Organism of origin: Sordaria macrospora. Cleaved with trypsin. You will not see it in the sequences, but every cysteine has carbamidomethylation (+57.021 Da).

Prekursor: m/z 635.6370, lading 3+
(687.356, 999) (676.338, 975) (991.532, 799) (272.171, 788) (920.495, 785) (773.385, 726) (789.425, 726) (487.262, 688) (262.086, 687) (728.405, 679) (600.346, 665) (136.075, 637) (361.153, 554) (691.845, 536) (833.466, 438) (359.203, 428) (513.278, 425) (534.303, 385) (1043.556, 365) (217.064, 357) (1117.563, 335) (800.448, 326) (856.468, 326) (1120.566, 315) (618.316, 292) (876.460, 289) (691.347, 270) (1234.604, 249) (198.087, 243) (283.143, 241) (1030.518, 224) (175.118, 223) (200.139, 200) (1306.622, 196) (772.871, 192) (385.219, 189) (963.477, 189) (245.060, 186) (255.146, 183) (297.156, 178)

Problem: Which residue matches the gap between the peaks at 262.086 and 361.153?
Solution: It works out to 99.067, which fits valine (V) (residue mass 99.068).

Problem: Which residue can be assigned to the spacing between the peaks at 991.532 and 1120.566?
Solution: Observed 129.034, residue mass 129.043, matched to glutamate (E).

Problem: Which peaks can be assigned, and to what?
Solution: 136.075 (immonium Y) | 175.118 (y1) | 198.087 (b2-CH4SO) | 245.060 (b2-NH3) | 255.146 (y2-NH3) | 262.086 (b2) | 272.171 (y2) | 297.156 (b3-CH4SO) | 361.153 (b3) | 487.262 (y9-H2O 2+) | 534.303 (y4) | 691.347 (y12 2+) | 772.871 (y13 2+) | 833.466 (y7) | 920.495 (y8) | 991.532 (y9) | 1120.566 (y10) | 1234.604 (y11)

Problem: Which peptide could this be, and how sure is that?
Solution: M(ox)NVYFNEASGNKYVPR - high
Probably co-isolated: RIDQYLSSSQQIQSPR, charge 3, m/z 636.00; its peaks: 359.203 (y3) | 385.219 (b3) | 513.278 (b4) | 600.346 (y5) | 676.338 (b5) | 728.405 (y6) | 789.425 (b6) | 856.468 (y7) | 876.460 (b7) | 1117.563 (y10)